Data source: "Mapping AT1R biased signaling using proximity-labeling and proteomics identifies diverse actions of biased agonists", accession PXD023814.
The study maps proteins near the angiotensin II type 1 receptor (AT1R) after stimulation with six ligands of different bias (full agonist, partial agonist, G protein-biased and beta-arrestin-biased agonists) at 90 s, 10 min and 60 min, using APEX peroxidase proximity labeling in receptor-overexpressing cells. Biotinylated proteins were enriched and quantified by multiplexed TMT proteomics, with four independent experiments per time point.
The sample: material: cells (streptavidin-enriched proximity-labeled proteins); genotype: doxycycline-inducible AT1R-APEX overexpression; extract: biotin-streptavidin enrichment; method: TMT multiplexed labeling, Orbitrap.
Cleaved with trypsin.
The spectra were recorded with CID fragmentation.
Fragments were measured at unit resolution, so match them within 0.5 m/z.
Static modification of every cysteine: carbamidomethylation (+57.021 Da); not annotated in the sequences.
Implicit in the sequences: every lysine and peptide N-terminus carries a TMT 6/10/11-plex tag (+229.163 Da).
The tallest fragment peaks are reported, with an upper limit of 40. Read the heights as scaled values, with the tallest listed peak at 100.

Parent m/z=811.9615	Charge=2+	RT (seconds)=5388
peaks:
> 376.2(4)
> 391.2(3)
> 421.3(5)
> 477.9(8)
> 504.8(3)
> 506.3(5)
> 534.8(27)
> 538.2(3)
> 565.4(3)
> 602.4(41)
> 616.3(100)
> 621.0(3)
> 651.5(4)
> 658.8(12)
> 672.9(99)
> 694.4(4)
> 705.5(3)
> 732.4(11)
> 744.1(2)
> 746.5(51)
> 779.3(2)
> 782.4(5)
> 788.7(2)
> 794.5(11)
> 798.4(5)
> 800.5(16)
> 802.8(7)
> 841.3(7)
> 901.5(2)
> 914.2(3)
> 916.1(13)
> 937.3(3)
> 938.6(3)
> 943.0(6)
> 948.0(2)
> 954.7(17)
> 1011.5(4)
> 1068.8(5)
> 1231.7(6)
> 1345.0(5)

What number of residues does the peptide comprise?
Residue count: 12.

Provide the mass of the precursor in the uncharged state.
Applying (m/z − 1.00728) × 2 yields 1621.908 Da.

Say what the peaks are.
782.4 = y(7); 565.4 = b(3) +VVH; 694.4 = b(4) +E; 841.3 = b(5) +F; 954.7 = b(6) +I; 1011.5 = b(7) +G; 534.8 = b(8)(2+) +G; 1231.7 = b(9) +Y; 616.3 = b(9)(2+); 672.9 = b(10)(2+) +I; 746.5 = b(11)(2+) +F

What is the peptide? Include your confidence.
VVHEFIGGYIFL 0.99

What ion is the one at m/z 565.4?
m/z 565.4 is assigned as b(3), that is, the first 3 residues (VVH), charge 1+.